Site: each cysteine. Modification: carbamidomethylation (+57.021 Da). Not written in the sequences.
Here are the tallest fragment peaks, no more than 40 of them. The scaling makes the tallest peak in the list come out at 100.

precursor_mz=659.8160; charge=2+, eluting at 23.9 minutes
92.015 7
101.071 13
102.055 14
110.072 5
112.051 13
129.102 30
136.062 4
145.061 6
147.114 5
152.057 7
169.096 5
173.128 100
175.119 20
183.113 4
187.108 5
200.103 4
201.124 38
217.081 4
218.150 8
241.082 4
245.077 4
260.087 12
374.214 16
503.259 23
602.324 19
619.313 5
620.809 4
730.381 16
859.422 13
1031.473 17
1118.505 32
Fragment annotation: y1 at 175.119, y3 at 374.214, y4 at 503.259, y5 at 602.324, y6 at 730.381, y7 at 859.422, y9 at 1031.473, y10 at 1118.505, b2 at 201.124, b2-18 at 183.113, a2 at 173.128, internal SG at 145.061, internal AQ at 200.103, internal DE-28 at 217.081, internal DE at 245.077, internal SGD at 260.087, Q immonium at 101.071, E immonium at 102.055
Proposed sequence: SLSGDEQVEAQR
Est. probability: 0.99
PTMs: none
Monoisotopic mass: 1317.6161 Da
Explained intensity: 78%
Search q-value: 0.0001
Protein: Uncharacterized protein (PANT1444_LOCUS21101, A0A7S0NG03)
Taxon: Phaeocystis antarctica

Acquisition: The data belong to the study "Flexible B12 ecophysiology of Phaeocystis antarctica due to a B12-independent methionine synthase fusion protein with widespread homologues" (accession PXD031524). Origin (species): Phaeocystis antarctica. Digestion protease: trypsin. Instrument = Q Exactive.